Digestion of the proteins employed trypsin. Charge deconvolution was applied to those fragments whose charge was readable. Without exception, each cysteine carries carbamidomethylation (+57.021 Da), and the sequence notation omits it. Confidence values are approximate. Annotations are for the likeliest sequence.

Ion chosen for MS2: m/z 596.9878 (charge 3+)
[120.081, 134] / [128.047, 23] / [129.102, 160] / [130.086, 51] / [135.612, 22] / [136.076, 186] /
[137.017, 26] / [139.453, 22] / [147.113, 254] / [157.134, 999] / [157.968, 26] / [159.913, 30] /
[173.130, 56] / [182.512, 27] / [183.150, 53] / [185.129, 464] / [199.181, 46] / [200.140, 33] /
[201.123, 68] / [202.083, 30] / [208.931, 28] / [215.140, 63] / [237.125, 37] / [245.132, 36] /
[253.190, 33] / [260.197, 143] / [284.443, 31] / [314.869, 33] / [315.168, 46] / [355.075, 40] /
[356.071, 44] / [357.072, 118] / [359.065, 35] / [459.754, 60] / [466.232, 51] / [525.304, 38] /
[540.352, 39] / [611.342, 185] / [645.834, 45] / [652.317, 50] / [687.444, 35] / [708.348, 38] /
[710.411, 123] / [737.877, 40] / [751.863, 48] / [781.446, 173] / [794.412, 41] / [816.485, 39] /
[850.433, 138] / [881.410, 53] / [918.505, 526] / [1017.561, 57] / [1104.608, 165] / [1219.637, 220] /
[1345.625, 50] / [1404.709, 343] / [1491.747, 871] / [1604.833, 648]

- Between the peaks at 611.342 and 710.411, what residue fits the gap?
  The separation is 99.069, consistent with valine (V) at residue mass 99.068.

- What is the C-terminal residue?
  Lysine [K].

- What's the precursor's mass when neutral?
  It comes to 1787.942 Da, via (m/z − 1.00728) × 3.

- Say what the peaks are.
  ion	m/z
y1	147.113
y2	260.197
y5	611.342
y6	710.411
y7	781.446
y8	918.505
y8^2+	459.754
y10	1104.608
y11	1219.637
y12^2+	645.834
y13	1404.709
y14	1491.747
y15	1604.833
b2	185.129
y1-H2O	129.102
y1-NH3	130.086
y15-NH3^2+	794.412
a2	157.134
int. LS-CO	173.130
int. LS	201.123
int. SN	202.083
int. LSN	315.168
imm. Y	136.076

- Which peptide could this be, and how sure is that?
  AILSNAN(deam)SVHAVSTYLK
How sure: 95%

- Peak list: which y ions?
  y1, y2, y5, y6, y7, y8, y10, y11, y12, y13, y14 and y15.

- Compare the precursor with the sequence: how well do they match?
  Compared with the calculated m/z (596.9879), the error amounts to -0.1 ppm.

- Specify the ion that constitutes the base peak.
  The signal at m/z 157.134 is annotated a2: the first 2 residues (AI), charge 1+, minus CO.